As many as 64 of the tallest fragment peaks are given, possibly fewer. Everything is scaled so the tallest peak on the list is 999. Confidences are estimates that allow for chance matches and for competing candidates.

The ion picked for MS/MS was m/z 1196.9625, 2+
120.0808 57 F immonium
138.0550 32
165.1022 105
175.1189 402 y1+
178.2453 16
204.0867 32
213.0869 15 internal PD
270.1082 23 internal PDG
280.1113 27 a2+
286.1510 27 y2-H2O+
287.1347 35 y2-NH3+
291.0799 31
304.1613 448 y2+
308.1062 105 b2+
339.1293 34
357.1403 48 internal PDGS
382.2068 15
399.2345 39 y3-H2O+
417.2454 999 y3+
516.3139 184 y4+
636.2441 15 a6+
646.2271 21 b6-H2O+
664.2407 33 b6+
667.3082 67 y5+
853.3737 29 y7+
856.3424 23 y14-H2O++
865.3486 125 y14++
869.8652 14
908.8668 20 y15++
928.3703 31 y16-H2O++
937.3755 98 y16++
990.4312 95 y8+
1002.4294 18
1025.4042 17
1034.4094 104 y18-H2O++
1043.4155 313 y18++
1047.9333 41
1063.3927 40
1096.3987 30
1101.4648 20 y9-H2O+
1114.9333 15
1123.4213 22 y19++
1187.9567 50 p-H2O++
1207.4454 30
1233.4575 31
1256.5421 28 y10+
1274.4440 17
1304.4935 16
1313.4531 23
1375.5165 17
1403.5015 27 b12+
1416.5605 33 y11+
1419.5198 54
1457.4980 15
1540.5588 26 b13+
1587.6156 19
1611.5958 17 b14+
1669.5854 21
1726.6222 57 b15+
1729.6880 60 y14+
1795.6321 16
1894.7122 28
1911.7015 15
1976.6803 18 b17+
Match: FC[Carbamidomethyl]PDGSPSEC[Carbamidomethyl]HEHADC[Trioxidation]VLER
Match confidence: 90%
Mods: carbamidomethylation on C2, carbamidomethylation on C10 and trioxidation on C16 | Molecular formula: C95H141N29O38S3 | Precursor mass error: -2.1 ppm | Share of listed intensity explained: 83% | Cleavages seen: 15 of 19 | Protein: Cartilage oligomeric matrix protein (COMP, P49747) | Position in protein: 228-247 | Measured neutral mass: 2391.910 Da | Order not fixed by the main ion series: P3-D4, P7-E9, H11-E12

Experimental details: Source species: Homo sapiens. Sample conditions: material: intervertebral disc; extract: 4M guanidine hydrochloride extract, tryptic peptides; fraction: high pH reversed-phase fraction 2. Digestion enzyme: trypsin. Fragmentation was carried out by HCD, with Orbitrap Fusion Lumos as the instrument.